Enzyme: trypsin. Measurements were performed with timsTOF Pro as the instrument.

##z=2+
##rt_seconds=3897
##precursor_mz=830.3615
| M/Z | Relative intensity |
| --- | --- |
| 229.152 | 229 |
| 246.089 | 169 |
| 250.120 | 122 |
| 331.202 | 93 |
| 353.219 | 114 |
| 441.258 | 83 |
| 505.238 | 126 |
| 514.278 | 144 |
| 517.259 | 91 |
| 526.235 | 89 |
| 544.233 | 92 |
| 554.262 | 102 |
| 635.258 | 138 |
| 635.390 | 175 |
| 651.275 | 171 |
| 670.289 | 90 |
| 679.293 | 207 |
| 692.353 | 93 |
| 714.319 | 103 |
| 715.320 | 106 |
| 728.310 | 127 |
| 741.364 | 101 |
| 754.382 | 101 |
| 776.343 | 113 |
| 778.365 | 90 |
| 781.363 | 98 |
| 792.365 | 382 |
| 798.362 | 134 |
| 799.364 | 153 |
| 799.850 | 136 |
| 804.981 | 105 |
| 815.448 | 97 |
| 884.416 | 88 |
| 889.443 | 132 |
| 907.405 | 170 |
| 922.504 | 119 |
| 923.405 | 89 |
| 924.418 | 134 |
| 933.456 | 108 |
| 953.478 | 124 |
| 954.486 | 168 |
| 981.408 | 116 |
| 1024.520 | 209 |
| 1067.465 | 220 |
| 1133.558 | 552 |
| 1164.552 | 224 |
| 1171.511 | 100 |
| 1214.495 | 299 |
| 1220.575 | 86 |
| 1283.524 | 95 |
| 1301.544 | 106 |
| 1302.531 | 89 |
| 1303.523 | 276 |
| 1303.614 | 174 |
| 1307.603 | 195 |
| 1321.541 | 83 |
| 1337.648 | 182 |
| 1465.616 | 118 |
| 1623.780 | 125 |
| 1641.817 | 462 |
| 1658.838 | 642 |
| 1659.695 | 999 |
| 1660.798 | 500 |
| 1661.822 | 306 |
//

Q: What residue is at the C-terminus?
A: Lysine, K.

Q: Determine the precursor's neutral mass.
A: Computed: 1658.708 Da. Method: (m/z − 1.00728) × 2.

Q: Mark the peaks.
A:
505.238: y4
679.293: y5 +C(+71.04)
792.365: y6 +I
923.405: y7 +M
1067.465: y9 +GS
1214.495: y10 +M(+15.99)
1301.544: y11 +S
651.275: y11++
246.089: b3 +GMG
981.408: b10
1283.524: y11-H2O
1659.695: p

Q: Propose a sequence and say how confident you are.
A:
- GMGLSM(+15.99)GSMIC(+71.04)GWDK - almost certain, 99%

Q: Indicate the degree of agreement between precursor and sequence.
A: Error in ppm: +9.6 (calculated m/z 830.3535).

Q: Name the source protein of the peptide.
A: Proteasome subunit beta type-8 (PSMB8, P28062), residues 164 to 178.

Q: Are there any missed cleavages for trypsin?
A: No, none.

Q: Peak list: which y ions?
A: y4, y5, y6, y7, y9, y10 and y11.